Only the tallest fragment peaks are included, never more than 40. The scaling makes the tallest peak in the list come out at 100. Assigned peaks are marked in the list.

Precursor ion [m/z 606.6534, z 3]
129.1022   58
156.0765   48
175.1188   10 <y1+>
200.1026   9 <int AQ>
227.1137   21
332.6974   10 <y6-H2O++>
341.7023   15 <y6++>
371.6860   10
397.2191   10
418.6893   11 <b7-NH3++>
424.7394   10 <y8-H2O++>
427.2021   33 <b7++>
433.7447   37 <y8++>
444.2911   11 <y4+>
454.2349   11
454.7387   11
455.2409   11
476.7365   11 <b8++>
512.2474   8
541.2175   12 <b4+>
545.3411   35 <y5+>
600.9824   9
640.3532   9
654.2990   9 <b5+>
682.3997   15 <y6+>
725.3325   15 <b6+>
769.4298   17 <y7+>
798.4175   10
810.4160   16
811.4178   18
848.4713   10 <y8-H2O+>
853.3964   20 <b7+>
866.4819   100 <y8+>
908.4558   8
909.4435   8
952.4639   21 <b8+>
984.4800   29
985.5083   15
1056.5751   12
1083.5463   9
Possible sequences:
- KDC[+57.0215]HLAQVPSHTVVAR: 0.99
Chemical formula: C77H128N26O23S; Bond coverage: 10 of 15; Residues the ladder does not order: K1-H4, V13-A15

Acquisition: Sample: Homo sapiens. The peptide ions were fragmented by HCD.